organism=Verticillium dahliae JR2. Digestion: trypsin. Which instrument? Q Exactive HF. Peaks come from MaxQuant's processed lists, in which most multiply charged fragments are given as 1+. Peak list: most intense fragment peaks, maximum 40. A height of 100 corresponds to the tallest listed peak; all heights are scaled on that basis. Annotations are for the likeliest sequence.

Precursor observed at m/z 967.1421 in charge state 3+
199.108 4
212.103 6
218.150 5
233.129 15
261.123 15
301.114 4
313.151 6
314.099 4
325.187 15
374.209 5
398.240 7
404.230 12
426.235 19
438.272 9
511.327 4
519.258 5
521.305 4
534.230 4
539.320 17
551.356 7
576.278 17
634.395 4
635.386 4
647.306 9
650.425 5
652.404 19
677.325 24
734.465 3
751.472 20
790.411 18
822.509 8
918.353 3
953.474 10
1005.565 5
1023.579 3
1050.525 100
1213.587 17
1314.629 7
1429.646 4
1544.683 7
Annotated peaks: 218.15 is y2 +AK, 404.23 is y3 +W, 519.26 is y4 +D, 576.28 is y5 +G, 677.33 is y6 +T, 790.41 is y7 +L, 953.47 is y8 +Y, 1050.53 is y9 +P, 1213.59 is y10 +Y, 1314.63 is y11 +T, 1544.68 is y13 +DD, 199.11 is b2 +TP, 313.15 is b3 +N, 426.24 is b4 +I, 539.32 is b5 +I, 652.40 is b6 +L, 751.47 is b7 +V, 822.51 is b8 +A, 1023.58 is b11 +GSG, 521.31 is b5-H2O, 634.40 is b6-H2O, 1005.57 is b11-H2O, 398.24 is a4, 511.33 is a5, 212.10 is PN internal, 233.13 is YP-CO internal, 261.12 is YP internal, 301.11 is GGAD internal, 325.19 is PNI internal, 374.21 is PYL internal, 438.27 is PNII internal, 551.36 is PNIIL internal, 647.31 is PYLTGD internal, 650.43 is PNIILV internal
Candidates, best first:
  TPNIILVAGSGFGGADDTYPYLTGDWAK	0.99
Elemental formula: C133H195N31O42
Observed mass: 2898.404 Da